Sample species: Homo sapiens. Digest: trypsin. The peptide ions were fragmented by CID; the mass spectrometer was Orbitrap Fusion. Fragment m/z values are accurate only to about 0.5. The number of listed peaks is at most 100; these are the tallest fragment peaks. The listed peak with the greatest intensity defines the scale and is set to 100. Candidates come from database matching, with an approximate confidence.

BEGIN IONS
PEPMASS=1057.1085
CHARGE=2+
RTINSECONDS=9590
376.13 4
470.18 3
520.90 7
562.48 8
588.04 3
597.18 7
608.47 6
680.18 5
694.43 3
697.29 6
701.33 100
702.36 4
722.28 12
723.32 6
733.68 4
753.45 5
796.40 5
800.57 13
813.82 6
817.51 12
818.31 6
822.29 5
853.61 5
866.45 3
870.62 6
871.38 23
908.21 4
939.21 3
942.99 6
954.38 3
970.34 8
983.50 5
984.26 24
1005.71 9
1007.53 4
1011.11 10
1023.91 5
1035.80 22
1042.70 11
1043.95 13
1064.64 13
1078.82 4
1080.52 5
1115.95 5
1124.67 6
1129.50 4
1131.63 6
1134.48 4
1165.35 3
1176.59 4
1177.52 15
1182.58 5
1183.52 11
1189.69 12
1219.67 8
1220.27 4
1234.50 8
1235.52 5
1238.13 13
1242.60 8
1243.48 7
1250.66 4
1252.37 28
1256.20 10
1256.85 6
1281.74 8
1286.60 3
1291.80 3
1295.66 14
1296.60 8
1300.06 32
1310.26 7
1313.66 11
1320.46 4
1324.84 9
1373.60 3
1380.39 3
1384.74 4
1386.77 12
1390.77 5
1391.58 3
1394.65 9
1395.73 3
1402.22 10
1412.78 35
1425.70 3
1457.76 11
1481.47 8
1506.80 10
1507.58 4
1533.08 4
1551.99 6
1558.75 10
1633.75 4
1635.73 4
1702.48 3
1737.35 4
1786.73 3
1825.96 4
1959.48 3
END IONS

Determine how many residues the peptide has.
The peptide is 18 residues long.

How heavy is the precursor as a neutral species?
From (m/z − 1.00728) × 2 we get 2112.202 Da.

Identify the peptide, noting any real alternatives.
VSVQLEASPAFLAVPVEK[TMT6plex]
Confidence: very high, 99%

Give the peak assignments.
376.13 is y(1)+, 701.33 is y(4)+, 702.36 is y(4)+ M+1, 796.40 is b(8)-H2O+, 800.57 is y(5)+, 853.61 is y(6)-H2O+, 871.38 is y(6)+, 1007.53 is y(17)++, 1129.50 is b(11)+, 1131.63 is y(8)+, 1242.60 is b(12)+, 1243.48 is b(12)+ M+1, 1281.74 is y(10)-H2O+, 1295.66 is b(13)-H2O+, 1300.06 is y(10)+, 1313.66 is b(13)+, 1384.74 is a(14)+, 1386.77 is y(11)+, 1394.65 is b(14)-H2O+, 1412.78 is b(14)+, 1457.76 is y(12)+

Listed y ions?
y1, y4, y5, y6, y8, y10, y11, y12 and y17.

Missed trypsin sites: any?
Missed sites: 0.

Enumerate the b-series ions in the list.
b11, b12, b13 and b14.

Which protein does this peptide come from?
Alpha-2-macroglobulin (A2M, P01023), residues 824 to 841.